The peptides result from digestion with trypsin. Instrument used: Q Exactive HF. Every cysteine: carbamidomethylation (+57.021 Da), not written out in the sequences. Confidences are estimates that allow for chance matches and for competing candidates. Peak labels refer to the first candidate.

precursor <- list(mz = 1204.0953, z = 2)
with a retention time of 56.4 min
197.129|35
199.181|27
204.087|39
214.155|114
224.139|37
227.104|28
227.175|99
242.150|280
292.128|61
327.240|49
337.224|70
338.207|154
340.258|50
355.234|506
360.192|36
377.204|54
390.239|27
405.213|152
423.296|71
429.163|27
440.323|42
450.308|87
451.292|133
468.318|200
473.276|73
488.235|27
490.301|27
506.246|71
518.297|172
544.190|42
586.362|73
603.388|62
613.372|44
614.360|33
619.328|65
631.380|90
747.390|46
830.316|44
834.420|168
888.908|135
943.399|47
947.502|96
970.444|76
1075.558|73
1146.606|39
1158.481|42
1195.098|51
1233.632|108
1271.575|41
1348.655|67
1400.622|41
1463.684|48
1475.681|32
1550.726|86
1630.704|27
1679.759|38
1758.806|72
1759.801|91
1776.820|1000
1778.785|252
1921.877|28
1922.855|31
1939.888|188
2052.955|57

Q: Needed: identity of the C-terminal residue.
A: Lysine, K.

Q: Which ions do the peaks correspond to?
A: 199.18: internal-LL-CO; 214.16: a2; 224.14: b2-H2O; 227.10: internal-PE; 227.18: internal-LL; 242.15: b2; 327.24: a3; 337.22: b3-H2O; 338.21: b3-NH3; 340.26: internal-LLL; 355.23: b3; 377.20: y3; 390.24: internal-LLY; 429.16: internal-PESD; 440.32: a4; 450.31: b4-H2O; 451.29: b4-NH3; 468.32: b4; 488.24: y4-H2O; 506.25: y4; 544.19: internal-PESDD; 603.39: a5; 613.37: b5-H2O; 614.36: b5-NH3; 619.33: y5; 631.38: b5; 747.39: y6; 834.42: y7; 888.91: y16²⁺; 947.50: y8; 970.44: y17²⁺; 1075.56: y9; 1146.61: y10; 1195.10: prec-H2O²⁺; 1233.63: y11; 1348.66: y12; 1463.68: y13; 1550.73: y14; 1679.76: y15; 1758.81: y16-H2O; 1759.80: y16-NH3; 1776.82: y16; 1921.88: y17-H2O; 1922.86: y17-NH3; 1939.89: y17; 2052.96: y18

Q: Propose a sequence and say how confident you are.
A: QLLLYPESDDSAQLSQIETEK
Match confidence: 99%